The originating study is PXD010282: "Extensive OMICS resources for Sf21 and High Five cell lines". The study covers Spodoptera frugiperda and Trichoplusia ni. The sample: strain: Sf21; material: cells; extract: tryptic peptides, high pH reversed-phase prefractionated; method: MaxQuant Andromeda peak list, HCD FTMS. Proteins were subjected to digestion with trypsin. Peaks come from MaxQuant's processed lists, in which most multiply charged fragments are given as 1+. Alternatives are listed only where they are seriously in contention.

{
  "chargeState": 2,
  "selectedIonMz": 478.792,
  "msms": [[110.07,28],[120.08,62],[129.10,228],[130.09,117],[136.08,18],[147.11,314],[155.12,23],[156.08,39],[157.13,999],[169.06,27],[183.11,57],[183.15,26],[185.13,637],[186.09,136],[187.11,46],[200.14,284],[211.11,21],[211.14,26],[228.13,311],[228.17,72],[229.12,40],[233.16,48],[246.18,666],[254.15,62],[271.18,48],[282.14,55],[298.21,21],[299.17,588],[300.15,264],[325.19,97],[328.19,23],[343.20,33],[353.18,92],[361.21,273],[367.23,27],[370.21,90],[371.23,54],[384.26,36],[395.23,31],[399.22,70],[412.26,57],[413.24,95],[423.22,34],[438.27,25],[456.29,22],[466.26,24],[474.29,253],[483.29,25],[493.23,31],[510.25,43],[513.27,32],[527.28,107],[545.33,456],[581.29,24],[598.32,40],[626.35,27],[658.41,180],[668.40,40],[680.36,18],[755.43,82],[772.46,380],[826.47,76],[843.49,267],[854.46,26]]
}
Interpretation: LANLALDVK (confidence 99%)
PTMs: none
Elemental formula: C43H77N11O13
Calculated monoisotopic mass: 955.5702 Da
Backbone bonds with an ion: 8 of 8
Neutral mass: 955.569 Da
Annotated peaks:
129.10	y1-H2O
130.09	y1-NH3
147.11	y1
157.13	a2
185.13	b2
186.09	int(AN)
200.14	int(NL-CO)
228.13	int(NL)
228.17	y2-H2O
229.12	int(LD)
246.18	y2
271.18	a3
282.14	b3-NH3
298.21	int(LAL)
299.17	b3
328.19	int(LDV)
343.20	y3-H2O
361.21	y3
370.21	int(ANLA)
384.26	a4
395.23	b4-NH3
399.22	int(ALDV)
412.26	b4
413.24	int(LALD)
456.29	y4-H2O
474.29	y4
483.29	b5
545.33	y5
658.41	y6
755.43	y7-NH3
772.46	y7
826.47	y8-NH3
843.49	y8